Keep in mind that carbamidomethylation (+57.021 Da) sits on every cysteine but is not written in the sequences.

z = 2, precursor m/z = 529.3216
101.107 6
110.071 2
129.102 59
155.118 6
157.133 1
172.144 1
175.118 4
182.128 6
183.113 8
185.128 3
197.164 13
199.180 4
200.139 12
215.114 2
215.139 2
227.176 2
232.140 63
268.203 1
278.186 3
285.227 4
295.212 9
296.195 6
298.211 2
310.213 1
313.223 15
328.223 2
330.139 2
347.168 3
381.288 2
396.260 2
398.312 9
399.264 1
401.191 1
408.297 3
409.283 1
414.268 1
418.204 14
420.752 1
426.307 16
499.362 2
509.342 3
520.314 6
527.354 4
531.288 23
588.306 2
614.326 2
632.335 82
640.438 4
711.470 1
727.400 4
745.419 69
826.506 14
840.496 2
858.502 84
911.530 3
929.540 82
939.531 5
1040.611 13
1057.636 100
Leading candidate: KALLTLADGR
Confidence: 0.99
Next best: none
Modified residues: none; Elemental formula: C46H84N14O14; Matched intensity: 86%; Backbone bonds with an ion: 9 of 9; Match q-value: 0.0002; Precursor neutral mass: 1056.629 Da
Assignments:
175.118 → y1 +R
232.140 → y2 +G
347.168 → y3 +D
418.204 → y4 +A
531.288 → y5 +L
632.335 → y6 +T
745.419 → y7 +L
858.502 → y8 +L
929.540 → y9 +A
200.139 → b2 +KA
313.223 → b3 +L
426.307 → b4 +L
527.354 → b5 +T
640.438 → b6 +L
711.470 → b7 +A
826.506 → b8 +D
215.114 → y2-NH3
330.139 → y3-NH3
614.326 → y6-H2O
840.496 → y8-H2O
420.752 → y8-H2O^2+
911.530 → y9-H2O
182.128 → b2-H2O
183.113 → b2-NH3
295.212 → b3-H2O
296.195 → b3-NH3
408.297 → b4-H2O
409.283 → b4-NH3
509.342 → b5-H2O
101.107 → a1
172.144 → a2
285.227 → a3
398.312 → a4
499.362 → a5
520.314 → parent-H2O^2+
1057.636 → parent
157.133 → int AL-CO
185.128 → int AL
199.180 → int LL-CO
215.139 → int LT
227.176 → int LL
298.211 → int ALL
310.213 → int LLT-H2O
328.223 → int LLT

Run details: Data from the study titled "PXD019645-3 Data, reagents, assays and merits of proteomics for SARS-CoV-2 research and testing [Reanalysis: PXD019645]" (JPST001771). Digestion protease: trypsin. The experiment used Orbitrap Fusion Lumos as its mass spectrometer.